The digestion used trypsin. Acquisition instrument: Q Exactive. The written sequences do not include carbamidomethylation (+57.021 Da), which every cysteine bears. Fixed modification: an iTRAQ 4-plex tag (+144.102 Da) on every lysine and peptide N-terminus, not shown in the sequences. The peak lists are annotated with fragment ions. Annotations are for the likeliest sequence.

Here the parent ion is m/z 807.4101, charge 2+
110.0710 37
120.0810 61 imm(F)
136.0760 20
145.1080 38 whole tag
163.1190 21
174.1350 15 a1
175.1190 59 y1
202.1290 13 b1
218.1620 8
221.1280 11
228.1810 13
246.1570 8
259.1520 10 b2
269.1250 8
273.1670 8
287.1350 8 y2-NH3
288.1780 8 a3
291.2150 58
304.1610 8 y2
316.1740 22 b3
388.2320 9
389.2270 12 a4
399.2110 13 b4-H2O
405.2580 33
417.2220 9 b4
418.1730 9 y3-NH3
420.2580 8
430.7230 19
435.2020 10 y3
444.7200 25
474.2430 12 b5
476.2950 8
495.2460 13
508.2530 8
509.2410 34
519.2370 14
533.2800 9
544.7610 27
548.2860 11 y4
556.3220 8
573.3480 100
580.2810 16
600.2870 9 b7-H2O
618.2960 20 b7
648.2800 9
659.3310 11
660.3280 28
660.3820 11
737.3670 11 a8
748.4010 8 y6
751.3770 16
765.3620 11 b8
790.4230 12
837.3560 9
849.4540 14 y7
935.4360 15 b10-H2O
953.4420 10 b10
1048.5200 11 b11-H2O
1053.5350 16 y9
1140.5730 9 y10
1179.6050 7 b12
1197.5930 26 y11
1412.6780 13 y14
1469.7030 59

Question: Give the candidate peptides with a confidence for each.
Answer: GGGTGSGFTSLLMER
How sure: high, 99%

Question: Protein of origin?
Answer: Tubulin alpha chain-like 3 (Tubal3, Q3UX10), residues 149 to 163 (shared; other genes: 6).

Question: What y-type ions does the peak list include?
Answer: y1, y2, y3, y4, y6, y7, y9, y10, y11 and y14.